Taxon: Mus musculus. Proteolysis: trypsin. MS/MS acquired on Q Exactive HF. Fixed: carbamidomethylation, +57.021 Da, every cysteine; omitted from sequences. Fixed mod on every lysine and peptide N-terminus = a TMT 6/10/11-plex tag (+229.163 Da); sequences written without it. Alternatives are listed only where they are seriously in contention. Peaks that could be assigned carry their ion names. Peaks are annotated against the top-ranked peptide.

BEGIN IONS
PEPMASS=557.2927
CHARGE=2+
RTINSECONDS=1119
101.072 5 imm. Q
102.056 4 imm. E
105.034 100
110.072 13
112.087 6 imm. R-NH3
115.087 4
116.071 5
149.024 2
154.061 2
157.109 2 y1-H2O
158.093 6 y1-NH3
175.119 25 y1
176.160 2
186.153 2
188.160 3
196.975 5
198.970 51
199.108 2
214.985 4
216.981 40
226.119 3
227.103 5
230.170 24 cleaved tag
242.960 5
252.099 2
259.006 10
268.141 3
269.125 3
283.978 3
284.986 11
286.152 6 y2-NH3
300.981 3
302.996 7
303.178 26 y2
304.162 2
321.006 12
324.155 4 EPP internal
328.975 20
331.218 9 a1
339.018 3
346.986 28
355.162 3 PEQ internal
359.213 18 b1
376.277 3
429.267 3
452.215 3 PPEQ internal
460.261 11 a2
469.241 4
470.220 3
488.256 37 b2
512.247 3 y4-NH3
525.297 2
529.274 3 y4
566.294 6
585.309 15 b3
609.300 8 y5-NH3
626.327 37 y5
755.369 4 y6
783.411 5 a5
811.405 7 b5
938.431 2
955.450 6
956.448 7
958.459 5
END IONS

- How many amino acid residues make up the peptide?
  7 amino acid residues.

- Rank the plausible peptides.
  1. EEPPEQR: 99%

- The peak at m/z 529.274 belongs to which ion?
  What appears at m/z 529.274 is y4, namely the last 4 residues (PEQR), charge 1+.

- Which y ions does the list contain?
  y1, y2, y4, y5 and y6.

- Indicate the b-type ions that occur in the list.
  b1, b2, b3 and b5.

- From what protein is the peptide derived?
  PITH domain-containing protein 1 (Pithd1, Q8BWR2), residues 19 to 25.